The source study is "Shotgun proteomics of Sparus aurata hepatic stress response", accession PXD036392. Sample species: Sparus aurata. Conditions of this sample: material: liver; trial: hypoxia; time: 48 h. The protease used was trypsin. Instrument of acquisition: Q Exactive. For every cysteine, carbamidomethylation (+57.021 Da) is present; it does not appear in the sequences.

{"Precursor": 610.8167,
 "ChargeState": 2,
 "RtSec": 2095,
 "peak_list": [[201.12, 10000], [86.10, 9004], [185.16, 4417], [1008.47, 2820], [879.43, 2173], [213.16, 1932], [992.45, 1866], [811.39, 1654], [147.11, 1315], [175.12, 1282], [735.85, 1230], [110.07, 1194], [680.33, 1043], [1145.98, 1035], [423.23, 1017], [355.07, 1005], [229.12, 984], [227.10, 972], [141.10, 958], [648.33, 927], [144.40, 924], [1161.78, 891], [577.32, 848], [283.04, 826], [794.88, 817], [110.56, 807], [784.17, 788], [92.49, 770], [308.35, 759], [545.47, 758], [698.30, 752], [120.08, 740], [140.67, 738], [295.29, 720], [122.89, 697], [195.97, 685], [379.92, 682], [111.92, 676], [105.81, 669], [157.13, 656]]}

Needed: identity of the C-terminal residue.
R, arginine.

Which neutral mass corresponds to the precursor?
Using (m/z − 1.00728) × 2, the mass is 1219.619 Da.

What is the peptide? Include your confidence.
IVEAQQETFR
How sure: very strong

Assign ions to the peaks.
imm L/I = 86.10, imm F = 120.08, y1 = 175.12, a2 = 185.16, b2 = 213.16, y3 = 423.23, y5 = 680.33, y7 = 879.43, y8 = 1008.47